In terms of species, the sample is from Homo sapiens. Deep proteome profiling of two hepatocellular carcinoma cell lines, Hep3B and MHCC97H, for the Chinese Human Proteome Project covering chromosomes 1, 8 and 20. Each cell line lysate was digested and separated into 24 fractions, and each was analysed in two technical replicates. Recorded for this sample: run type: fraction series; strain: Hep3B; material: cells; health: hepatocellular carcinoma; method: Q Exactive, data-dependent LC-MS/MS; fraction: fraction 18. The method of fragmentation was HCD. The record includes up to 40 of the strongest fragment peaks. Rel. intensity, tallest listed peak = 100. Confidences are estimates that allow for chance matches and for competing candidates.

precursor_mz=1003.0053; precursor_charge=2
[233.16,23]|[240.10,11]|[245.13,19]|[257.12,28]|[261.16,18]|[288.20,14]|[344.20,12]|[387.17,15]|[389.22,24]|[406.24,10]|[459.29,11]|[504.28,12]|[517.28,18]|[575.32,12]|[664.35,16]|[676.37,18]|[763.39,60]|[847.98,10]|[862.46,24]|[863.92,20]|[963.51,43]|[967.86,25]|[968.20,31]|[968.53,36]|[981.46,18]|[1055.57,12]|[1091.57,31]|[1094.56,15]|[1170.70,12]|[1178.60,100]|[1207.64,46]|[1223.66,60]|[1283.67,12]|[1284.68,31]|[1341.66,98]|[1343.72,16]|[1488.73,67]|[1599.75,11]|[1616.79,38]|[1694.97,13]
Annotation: [(233.16, "a2+"), (257.12, "int(QQ)"), (261.16, "b2+"), (288.20, "y2+"), (389.22, "b3+"), (504.28, "y4+"), (517.28, "b4+"), (575.32, "y5+"), (664.35, "b5+"), (676.37, "y6+"), (763.39, "y7+"), (862.46, "y8+"), (863.92, "y15-H2O++"), (963.51, "y9+"), (1091.57, "y10+"), (1178.60, "y11+"), (1341.66, "y12+"), (1488.73, "y13+"), (1599.75, "y14-NH3+"), (1616.79, "y14+")]
Proposed sequence: FLQQFYSQTVSTASELR
Estimated probability: 99%
PTMs: none
Molecular formula: C90H137N23O29
Share of listed intensity explained: 62%
From protein: Syndetin (VPS50, Q96JG6)
Taxon: Homo sapiens
Neutral mass: 2003.996 Da
Order taken from the database: F1-L2, S14-E15, L16-R17